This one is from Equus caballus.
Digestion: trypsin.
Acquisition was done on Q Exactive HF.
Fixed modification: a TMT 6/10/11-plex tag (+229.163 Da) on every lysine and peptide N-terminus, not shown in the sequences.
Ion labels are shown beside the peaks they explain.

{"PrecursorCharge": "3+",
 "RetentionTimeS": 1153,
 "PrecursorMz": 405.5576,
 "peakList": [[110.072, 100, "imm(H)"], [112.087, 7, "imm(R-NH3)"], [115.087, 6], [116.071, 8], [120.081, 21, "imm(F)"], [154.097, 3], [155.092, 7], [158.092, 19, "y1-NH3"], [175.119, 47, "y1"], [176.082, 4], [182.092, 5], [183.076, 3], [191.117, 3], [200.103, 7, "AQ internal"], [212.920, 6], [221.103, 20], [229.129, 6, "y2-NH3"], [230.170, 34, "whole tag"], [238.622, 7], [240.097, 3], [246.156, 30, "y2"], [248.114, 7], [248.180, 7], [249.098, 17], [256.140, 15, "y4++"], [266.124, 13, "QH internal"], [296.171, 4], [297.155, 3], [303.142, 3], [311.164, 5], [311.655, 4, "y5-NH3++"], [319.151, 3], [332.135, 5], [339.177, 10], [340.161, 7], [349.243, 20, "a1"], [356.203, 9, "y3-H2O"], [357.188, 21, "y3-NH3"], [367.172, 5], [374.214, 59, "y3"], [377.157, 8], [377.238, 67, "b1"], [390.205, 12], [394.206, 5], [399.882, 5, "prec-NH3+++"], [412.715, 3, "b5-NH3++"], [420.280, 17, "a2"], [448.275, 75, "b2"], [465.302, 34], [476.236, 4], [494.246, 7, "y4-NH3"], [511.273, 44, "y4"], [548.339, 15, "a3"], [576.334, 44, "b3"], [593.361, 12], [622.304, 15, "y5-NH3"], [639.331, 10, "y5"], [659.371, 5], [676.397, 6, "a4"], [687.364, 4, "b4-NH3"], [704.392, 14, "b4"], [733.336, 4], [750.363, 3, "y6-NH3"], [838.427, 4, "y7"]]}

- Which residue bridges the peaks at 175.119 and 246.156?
  The distance between the peaks is 71.037, which fits the residue mass of alanine (A), 71.037.

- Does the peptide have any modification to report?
  No, none to report.

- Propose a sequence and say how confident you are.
  FAQQHQAR
Assignment confidence: 99%

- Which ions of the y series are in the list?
  y1, y2, y3, y4, y5 and y7.

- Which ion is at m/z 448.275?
  m/z 448.275 is assigned as b2, that is, the first 2 residues (FA), charge 1+.

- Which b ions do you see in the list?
  b1, b2, b3 and b4.